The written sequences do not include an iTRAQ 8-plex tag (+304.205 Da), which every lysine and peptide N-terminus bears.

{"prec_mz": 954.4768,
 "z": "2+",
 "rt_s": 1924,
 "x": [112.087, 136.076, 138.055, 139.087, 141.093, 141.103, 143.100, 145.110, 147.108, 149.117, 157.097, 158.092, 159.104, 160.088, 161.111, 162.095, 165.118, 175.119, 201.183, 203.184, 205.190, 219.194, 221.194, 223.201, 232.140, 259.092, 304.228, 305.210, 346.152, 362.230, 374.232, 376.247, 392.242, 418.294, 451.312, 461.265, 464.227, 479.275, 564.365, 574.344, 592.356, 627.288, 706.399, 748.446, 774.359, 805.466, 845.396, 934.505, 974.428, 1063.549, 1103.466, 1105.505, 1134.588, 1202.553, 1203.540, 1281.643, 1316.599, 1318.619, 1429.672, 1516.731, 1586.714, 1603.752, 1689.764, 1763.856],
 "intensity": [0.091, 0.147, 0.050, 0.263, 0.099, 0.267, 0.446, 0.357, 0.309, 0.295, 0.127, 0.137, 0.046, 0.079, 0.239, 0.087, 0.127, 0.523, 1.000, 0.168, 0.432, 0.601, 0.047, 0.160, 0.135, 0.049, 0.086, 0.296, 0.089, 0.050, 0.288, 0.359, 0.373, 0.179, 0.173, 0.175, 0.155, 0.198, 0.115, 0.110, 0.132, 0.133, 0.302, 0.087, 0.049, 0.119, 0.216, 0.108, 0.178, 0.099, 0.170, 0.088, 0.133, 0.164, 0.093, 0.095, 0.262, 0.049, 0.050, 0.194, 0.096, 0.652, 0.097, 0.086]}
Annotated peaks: 175.12: y1, 232.14: y2, 464.23: y4, 627.29: y5, 774.36: y6, 845.40: y7, 974.43: y8, 1103.47: y9, 1202.55: y10, 1316.60: y11, 1429.67: y12, 392.24: b1, 479.28: b2, 592.36: b3, 706.40: b4, 805.47: b5, 934.51: b6, 1063.55: b7, 1134.59: b8, 1281.64: b9, 158.09: y1-NH3, 346.15: y3-NH3, 461.27: b2-H2O, 574.34: b3-H2O, 564.37: a3, 112.09: Imm-R-NH3, 136.08: Imm-Y, 305.21: cleaved tag
Possible peptides:
1. SSLNVEEAFYTMGR (confidence 99%)
Modified residues: only the fixed ones; Elemental formula: C76[13C]7H130N21[15N]O27S; Theoretical neutral mass: 1906.9402 Da; Matched intensity: 38%; Taxon: Acanthochromis polyacanthus; Order not shown by the fragments: T11-M12

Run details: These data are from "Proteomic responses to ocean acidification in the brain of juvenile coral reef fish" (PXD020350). The sample originates from Acanthochromis polyacanthus. The sample: material: whole brain; time: juvenile, 5 weeks old; extract: protein, tryptic peptides, SCX fractionated; mixed channels: control and elevated CO2 (short-term, long-term, inter-generational) for sensitive and tolerant parental phenotypes. Proteins were cut into peptides with trypsin. What were the spectra measured on? Q Exactive HF.